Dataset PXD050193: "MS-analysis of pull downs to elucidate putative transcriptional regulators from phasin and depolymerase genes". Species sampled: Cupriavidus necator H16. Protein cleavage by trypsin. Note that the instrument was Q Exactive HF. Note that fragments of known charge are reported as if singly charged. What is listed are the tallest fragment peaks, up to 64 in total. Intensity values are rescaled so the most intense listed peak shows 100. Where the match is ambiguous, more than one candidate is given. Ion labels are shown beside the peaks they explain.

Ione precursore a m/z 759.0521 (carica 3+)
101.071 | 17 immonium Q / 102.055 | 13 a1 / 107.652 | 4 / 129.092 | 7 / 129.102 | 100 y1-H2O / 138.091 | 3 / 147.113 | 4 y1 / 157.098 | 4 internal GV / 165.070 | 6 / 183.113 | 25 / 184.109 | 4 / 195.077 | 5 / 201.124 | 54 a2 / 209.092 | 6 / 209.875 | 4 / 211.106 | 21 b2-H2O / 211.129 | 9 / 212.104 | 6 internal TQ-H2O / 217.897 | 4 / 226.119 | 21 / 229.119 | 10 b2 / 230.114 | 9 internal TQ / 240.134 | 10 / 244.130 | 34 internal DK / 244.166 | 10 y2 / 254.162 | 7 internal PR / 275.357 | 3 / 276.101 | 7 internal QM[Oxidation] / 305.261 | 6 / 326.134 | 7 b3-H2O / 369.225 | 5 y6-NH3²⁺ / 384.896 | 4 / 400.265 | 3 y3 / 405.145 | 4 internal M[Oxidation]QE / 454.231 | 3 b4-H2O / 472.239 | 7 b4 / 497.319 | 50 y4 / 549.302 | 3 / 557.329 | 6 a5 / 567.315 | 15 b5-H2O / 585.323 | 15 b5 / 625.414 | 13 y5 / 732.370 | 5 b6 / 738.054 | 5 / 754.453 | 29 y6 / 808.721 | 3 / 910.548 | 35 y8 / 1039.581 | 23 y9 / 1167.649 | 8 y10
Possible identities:
1. EVDKIM[Oxidation]TQM[Oxidation]QEGVEKPRPK: 99%
PTMs: oxidation on M6 and oxidation on M9
Chemical formula: C95H163N27O33S2
Monoisotopic mass: 2274.1348 Da
From protein: Transcription termination/antitermination protein NusG (nusG, Q0K601)
Precursor neutral mass: 2274.134 Da